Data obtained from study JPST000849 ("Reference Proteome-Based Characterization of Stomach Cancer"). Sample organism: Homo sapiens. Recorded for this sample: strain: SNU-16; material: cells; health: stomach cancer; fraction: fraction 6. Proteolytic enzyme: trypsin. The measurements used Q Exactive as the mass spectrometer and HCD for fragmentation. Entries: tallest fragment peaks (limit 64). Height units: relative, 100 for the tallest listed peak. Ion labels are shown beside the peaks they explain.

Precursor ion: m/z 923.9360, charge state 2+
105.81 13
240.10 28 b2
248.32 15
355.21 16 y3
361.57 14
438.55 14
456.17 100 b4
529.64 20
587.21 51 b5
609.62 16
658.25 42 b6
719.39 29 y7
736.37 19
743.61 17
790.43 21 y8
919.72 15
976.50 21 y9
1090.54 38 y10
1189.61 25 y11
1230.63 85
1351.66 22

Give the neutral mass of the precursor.
Take the m/z, subtract 1.00728, multiply what remains by 2, and you get 1845.857 Da.

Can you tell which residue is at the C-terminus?
It is lysine (K).

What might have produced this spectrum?
1) (-17.03)-QQTDMAVNWAGGLHHAK	near certain, 99%

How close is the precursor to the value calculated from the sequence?
The computed m/z is 923.9363; the error is therefore -0.3 ppm.

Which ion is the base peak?
The peak at m/z 456.17 is b4: the first 4 residues (QQTD), charge 1+.

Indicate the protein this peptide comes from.
Histone deacetylase 2 (HDAC2, Q92769), residues 128 to 144.